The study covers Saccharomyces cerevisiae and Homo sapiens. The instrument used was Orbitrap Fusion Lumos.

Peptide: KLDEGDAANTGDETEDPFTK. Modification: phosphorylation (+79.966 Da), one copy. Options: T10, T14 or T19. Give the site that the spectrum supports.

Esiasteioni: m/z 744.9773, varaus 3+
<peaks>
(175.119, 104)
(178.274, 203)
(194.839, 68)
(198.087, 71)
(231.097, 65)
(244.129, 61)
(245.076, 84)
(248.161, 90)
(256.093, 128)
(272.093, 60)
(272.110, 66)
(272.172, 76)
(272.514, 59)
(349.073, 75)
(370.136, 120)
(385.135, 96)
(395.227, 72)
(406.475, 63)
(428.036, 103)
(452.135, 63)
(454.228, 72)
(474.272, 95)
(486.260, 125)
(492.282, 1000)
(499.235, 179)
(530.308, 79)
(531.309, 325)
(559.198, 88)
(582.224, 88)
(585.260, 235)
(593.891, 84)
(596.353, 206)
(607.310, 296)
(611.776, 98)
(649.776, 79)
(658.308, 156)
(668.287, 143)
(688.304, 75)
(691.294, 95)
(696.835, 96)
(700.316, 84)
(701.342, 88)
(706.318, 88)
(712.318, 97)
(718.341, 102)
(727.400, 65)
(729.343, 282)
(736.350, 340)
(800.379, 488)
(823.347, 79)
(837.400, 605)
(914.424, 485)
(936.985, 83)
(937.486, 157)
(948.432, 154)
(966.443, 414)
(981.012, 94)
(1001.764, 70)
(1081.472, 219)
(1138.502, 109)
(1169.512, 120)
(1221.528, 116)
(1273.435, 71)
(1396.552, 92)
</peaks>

Looking at y7 at 837.400, y8 at 966.443 and y9 at 1081.472, the match is with T10, not with T14. What is seen for y4 at 492.282, y7 at 837.400 and y8 at 966.443 fits T10 and does not fit T19. The modification resides on T10; written in full, KLDEGDAANT(ph)GDETEDPFTK.

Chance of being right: 99%
Ion assignments: int(ET) (231.10), int(DE) (245.08), y2 (248.16), y3 (395.23), y4-H2O (474.27), b4 (486.26), y4 (492.28), b10-H3PO4++ (499.24), b12-H3PO4++ (585.26), y5 (607.31), b13-H3PO4++ (649.78), b6 (658.31), y12-H3PO4++ (668.29), a7 (701.34), parent-H3PO4+++ (712.32), y6-H2O (718.34), b7 (729.34), y6 (736.35), b8 (800.38), y7 (837.40), b9 (914.42), y8-H2O (948.43), y8 (966.44), y9 (1081.47), y10 (1138.50), b12-H3PO4 (1169.51), y11-H3PO4 (1221.53)